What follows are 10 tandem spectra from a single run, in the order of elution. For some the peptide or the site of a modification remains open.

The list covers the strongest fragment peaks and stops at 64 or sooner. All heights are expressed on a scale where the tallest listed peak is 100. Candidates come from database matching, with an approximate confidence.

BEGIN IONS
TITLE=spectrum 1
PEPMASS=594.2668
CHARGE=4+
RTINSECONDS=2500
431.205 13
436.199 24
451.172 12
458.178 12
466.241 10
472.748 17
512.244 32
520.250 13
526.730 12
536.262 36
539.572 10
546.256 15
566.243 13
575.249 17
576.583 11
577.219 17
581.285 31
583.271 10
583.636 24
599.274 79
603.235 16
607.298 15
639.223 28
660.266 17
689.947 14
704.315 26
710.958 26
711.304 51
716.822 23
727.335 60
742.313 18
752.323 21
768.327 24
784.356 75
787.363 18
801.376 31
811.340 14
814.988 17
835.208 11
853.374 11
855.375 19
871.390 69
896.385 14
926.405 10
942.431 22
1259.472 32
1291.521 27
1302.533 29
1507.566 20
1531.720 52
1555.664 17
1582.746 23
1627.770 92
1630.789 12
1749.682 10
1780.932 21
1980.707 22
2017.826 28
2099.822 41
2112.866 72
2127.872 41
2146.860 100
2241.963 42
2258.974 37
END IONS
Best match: LLEGEDAHLSSQQASGQSYSSR plus an aluminium ion in place of three protons (+23.958 Da), site not determined
Certainty: 40%
Fragment annotation:
m/z 512.244: y4
m/z 599.274: y5
m/z 727.335: y6
m/z 784.356: y7
m/z 871.390: y8
m/z 436.199: y8²⁺
m/z 942.431: y9
m/z 566.243: b5
m/z 716.822: b13²⁺
m/z 752.323: b14²⁺
m/z 2112.866: b20
m/z 853.374: y8-H2O
m/z 896.385: y17-NH3²⁺

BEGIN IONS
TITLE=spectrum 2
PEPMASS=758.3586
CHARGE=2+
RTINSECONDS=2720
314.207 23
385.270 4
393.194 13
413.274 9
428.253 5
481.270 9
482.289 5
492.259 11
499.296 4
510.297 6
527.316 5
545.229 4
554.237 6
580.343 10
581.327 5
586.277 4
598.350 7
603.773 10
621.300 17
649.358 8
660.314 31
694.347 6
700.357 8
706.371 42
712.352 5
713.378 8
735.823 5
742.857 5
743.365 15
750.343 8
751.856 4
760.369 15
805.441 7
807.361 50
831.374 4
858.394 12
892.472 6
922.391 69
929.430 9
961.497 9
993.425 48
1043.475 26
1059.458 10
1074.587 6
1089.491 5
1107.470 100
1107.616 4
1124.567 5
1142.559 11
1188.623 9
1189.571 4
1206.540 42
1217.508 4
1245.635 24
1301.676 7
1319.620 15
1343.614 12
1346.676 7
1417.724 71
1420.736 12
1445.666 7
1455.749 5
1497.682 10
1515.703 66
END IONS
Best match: ATGGGLS[Phospho]SVGGGSSTIK
Certainty: 90%
Mods: phosphorylation on S7; Chemical formula: C58H103N18O27P; Matched intensity: 21%; Bonds covered: 6 of 16; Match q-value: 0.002; Source protein: Keratin, type II cytoskeletal 6B (KRT6B, P04259)
Fragment annotation:
m/z 649.358: y7
m/z 706.371: y8
m/z 805.441: y9
m/z 892.472: y10
m/z 1059.458: y11
m/z 1343.614: y15
m/z 961.497: y11-H3PO4
m/z 1074.587: y12-H3PO4
m/z 1188.623: y14-H3PO4
m/z 1245.635: y15-H3PO4
m/z 1346.676: y16-H3PO4
m/z 712.352: b9-H3PO4
m/z 1515.703: parent

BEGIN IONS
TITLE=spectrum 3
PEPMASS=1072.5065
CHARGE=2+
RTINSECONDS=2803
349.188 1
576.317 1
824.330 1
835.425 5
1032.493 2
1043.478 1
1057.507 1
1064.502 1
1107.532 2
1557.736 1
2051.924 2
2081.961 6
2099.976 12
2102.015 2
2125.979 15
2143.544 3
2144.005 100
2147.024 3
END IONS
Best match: TEELNKEVASNSELVQSSR + an aluminium ion in place of three protons (+23.958 Da) (site open)
Certainty: 40%
Fragment annotation:
m/z 349.188: y3
m/z 576.317: y5
m/z 1043.478: y9
m/z 1557.736: y14
m/z 2144.005: parent

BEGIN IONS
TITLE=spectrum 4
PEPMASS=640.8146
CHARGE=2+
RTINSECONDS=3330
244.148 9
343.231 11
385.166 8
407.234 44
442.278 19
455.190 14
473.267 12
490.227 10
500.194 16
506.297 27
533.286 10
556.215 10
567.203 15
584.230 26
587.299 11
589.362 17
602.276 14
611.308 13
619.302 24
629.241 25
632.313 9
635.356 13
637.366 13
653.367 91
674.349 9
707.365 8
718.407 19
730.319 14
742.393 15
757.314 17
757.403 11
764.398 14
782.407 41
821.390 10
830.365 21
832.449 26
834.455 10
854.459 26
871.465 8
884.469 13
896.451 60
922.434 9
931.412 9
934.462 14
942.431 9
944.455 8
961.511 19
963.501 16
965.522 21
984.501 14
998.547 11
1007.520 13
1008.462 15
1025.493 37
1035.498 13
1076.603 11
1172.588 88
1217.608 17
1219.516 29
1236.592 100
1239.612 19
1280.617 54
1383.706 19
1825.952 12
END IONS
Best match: TT[Dehydrated]AENEFVM[Oxidation]LK
Certainty: 45%
Also possible: T[Dehydrated]TAENEFVM[Oxidation]LK, 45%
The peaks do not settle the modification site.
Source protein: Keratin, type II cytoskeletal 5 (KRT5, P13647)
Fragment annotation, taking the likeliest candidate:
m/z 407.234: y3
m/z 506.297: y4
m/z 653.367: y5
m/z 782.407: y6
m/z 896.451: y7
m/z 1025.493: y8
m/z 385.166: b4
m/z 343.231: y3-CH4SO
m/z 718.407: y6-CH4SO
m/z 764.398: y6-H2O
m/z 832.449: y7-CH4SO
m/z 1008.462: y8-NH3
m/z 757.314: b7-H2O
m/z 1280.617: parent
m/z 490.227: int NEFV

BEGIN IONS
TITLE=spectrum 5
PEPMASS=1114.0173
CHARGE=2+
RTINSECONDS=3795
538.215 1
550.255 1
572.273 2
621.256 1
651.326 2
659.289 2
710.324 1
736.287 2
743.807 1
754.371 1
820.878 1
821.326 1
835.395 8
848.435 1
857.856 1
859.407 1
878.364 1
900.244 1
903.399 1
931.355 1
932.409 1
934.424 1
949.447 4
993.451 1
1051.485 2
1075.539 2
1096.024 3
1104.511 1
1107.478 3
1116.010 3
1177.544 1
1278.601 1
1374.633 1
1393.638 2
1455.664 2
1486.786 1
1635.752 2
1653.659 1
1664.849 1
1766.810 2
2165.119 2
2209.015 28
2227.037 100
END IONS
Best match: QLNSESLSQW[Trp->Kynurenin]TNPSTM[Oxidation]ANAK
Certainty: 85%
Mods: oxidation to kynurenine on W10 and oxidation on M16; Chemical formula: C91H147N27O36S; Matched intensity: 66%; Bonds covered: 10 of 19; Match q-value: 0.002; Source protein: Serpin B5 (SERPINB5, P36952)
Fragment annotation:
m/z 550.255: y5
m/z 651.326: y6
m/z 835.395: y8
m/z 949.447: y9
m/z 1455.664: y13
m/z 993.451: y18²⁺
m/z 572.273: b5
m/z 659.289: b6
m/z 859.407: b8
m/z 1177.544: b10
m/z 1278.601: b11
m/z 932.409: y9-NH3
m/z 1766.810: y16-H2O
m/z 754.371: b7-H2O
m/z 1374.633: b12-H2O
m/z 2227.037: parent

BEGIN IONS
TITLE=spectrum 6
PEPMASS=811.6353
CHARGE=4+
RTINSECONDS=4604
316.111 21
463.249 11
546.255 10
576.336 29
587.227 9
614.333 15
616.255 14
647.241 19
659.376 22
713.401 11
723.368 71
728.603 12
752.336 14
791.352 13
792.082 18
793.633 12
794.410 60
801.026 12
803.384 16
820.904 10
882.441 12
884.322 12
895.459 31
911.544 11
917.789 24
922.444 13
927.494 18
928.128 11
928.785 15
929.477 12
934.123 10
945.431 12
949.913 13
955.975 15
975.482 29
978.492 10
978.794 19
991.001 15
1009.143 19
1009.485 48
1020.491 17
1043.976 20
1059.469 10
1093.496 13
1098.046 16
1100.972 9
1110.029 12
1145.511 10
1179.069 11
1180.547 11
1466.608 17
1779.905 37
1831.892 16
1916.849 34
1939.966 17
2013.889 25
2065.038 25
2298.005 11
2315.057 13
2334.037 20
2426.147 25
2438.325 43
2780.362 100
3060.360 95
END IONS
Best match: DAEEW[Dioxidation]FHTKSAELNKEVSTNTAM[Oxidation]IQTSK
Certainty: 35%
Fragment annotation:
m/z 463.249: y4
m/z 576.336: y5
m/z 723.368: y6
m/z 794.410: y7
m/z 895.459: y8
m/z 1009.485: y9
m/z 991.001: y18²⁺
m/z 316.111: b3
m/z 659.376: y6-CH4SO
m/z 1180.547: y11-NH3
m/z 882.441: y16-NH3²⁺

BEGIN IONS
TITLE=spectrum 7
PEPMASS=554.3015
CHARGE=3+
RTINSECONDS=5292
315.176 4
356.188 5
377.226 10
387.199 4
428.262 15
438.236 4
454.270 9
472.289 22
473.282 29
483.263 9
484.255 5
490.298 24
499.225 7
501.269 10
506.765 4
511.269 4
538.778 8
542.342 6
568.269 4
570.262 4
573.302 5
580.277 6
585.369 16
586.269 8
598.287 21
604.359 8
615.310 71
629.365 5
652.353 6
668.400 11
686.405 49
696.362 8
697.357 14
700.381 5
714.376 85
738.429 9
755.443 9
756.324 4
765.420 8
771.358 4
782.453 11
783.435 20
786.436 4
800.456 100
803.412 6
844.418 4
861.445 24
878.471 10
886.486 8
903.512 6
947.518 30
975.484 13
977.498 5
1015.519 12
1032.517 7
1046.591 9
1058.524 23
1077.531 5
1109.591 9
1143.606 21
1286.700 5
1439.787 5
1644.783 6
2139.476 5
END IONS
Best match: KGTDVNVFNTILT[Dehydrated]TR
Certainty: 40%
Also possible: KGTDVNVFNTILTT[Dehydrated]R, 40%
The peaks do not settle the modification site.
Source protein: Annexin A1 (ANXA1, P04083)
Fragment annotation, taking the likeliest candidate:
m/z 472.289: y4
m/z 585.369: y5
m/z 800.456: y7
m/z 947.518: y8
m/z 1046.591: y9
m/z 501.269: b5
m/z 615.310: b6
m/z 714.376: b7
m/z 861.445: b8
m/z 975.484: b9
m/z 538.778: b10²⁺
m/z 454.270: y4-H2O
m/z 668.400: y6-H2O
m/z 782.453: y7-H2O
m/z 783.435: y7-NH3
m/z 1143.606: y10-NH3
m/z 483.263: b5-H2O
m/z 598.287: b6-NH3
m/z 696.362: b7-H2O
m/z 697.357: b7-NH3
m/z 844.418: b8-NH3
m/z 1058.524: b10-H2O

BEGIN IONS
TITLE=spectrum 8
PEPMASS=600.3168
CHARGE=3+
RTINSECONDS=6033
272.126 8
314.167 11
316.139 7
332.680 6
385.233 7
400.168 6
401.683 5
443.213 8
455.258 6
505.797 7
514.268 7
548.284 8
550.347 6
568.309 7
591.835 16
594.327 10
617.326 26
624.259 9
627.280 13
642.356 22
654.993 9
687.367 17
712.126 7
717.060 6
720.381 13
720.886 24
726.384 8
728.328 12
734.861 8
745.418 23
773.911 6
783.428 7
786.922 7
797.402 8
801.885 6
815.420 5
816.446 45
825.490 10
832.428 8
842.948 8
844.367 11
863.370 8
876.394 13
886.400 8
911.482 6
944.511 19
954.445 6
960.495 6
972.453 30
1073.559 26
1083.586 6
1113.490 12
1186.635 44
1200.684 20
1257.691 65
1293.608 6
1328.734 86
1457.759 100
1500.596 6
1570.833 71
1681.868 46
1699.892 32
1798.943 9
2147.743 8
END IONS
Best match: VELEAALQ[Deamidated]QAKEELAR
Certainty: 98%
Mods: deamidation on Q8; Chemical formula: C77H131N21O28; Matched intensity: 59%; Bonds covered: 11 of 15; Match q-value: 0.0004; Source protein: Keratin, type II cytoskeletal 4 (KRT4, P19013)
Fragment annotation:
m/z 617.326: y5
m/z 745.418: y6
m/z 816.446: y7
m/z 944.511: y8
m/z 1073.559: y9
m/z 1186.635: y10
m/z 1257.691: y11
m/z 1328.734: y12
m/z 1457.759: y13
m/z 1570.833: y14
m/z 1699.892: y15
m/z 720.381: y13-H2O²⁺
m/z 1681.868: y15-H2O
m/z 594.327: parent-H2O³⁺
m/z 1798.943: parent
m/z 272.126: int EAA
m/z 443.213: int ELEA

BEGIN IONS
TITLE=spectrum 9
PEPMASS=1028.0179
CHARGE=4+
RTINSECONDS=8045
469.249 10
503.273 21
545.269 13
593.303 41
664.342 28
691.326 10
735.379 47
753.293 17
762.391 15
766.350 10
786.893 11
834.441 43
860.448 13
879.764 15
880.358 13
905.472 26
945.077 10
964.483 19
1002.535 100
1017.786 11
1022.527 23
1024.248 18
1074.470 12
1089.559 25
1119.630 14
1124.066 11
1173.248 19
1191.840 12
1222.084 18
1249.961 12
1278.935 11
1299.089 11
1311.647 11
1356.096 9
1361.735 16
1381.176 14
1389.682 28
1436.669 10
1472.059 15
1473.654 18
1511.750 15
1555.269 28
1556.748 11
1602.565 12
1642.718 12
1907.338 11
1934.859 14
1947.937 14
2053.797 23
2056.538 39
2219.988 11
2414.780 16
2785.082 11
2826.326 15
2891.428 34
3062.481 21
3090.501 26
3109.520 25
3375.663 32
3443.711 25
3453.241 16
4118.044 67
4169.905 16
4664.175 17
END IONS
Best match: LPEEW[Oxidation]SQWLGGSSWPGYVRPLPPAAIESPAVAAPAYSR
Certainty: 15%
Also possible: LPEEWSQW[Oxidation]LGGSSWPGYVRPLPPAAIESPAVAAPAYSR, 10%; LPEEWSQWLGGSSWP[Oxidation]GYVRPLPPAAIESPAVAAPAYSR, 5%
The peaks do not settle the modification site.
Fragment annotation, taking the likeliest candidate:
m/z 593.303: y5
m/z 664.342: y6
m/z 735.379: y7
m/z 834.441: y8
m/z 905.472: y9
m/z 1002.535: y10
m/z 1089.559: y11
m/z 1473.654: b13
m/z 1389.682: b25²⁺
m/z 2891.428: b26
m/z 1642.718: b14-NH3
m/z 1381.176: b25-NH3²⁺
m/z 3090.501: b28-NH3

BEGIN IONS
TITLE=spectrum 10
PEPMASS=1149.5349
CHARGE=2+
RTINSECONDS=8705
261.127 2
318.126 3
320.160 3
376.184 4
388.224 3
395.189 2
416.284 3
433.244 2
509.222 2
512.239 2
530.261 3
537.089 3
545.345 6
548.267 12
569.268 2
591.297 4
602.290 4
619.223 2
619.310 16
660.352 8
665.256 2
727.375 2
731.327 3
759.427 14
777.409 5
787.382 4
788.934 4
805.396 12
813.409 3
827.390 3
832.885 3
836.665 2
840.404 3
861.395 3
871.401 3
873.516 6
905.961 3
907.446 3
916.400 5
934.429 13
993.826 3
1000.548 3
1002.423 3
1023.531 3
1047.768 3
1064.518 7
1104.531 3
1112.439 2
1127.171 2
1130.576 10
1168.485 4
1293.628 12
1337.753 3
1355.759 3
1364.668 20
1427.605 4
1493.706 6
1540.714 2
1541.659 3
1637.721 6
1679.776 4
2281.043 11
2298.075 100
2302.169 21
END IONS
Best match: ATFLDAWEAM[Dioxidation]EELVDEGLVK
Certainty: 90%
Mods: dioxidation on M10; Chemical formula: C102H156N22O36S; Matched intensity: 60%; Bonds covered: 11 of 19; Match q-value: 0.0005; Source protein: Aldo-keto reductase family 1 member B10 (AKR1B10, O60218)
Fragment annotation:
m/z 416.284: y4
m/z 660.352: y6
m/z 759.427: y7
m/z 1130.576: y10
m/z 1293.628: y11
m/z 1364.668: y12
m/z 1493.706: y13
m/z 1679.776: y14
m/z 840.404: y14²⁺
m/z 320.160: b3
m/z 433.244: b4
m/z 548.267: b5
m/z 619.310: b6
m/z 805.396: b7
m/z 934.429: b8
m/z 1168.485: b10
m/z 530.261: b5-H2O
m/z 787.382: b7-H2O
m/z 2298.075: parent
m/z 376.184: int FLD

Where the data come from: The sample material stems from Homo sapiens. Sample details: material: esophageal biopsy. For digestion, trypsin was used. The measurements were made on timsTOF Pro 2.